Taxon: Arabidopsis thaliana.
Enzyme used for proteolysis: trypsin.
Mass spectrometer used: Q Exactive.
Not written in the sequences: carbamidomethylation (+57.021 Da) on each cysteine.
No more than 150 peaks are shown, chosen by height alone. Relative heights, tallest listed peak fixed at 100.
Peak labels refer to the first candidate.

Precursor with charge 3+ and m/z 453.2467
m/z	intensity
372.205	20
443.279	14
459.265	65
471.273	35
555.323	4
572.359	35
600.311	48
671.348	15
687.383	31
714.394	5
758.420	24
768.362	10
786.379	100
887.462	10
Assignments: y4 at 459.265, y5 at 572.359, y6 at 687.383, y7 at 758.420, y8 at 887.462, b3 at 372.205, b4 at 471.273, b5 at 600.311, b6 at 671.348, b7 at 786.379, y5-17 at 555.323, b7-18 at 768.362, a4 at 443.279
Top candidate: RQSVEADINGLR (confident, 99%)
PTMs: none | Theoretical neutral mass: 1356.7110 Da | Precursor error: +5.4 ppm | Bonds covered: 6 of 11 | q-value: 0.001 | From protein: Keratin, type I cytoskeletal 10 (KRT10, P13645) | Protein positions: 245-256 | Organism: Homo sapiens | Neutral mass: 1356.718 Da | Specificity: one end was not made by the enzyme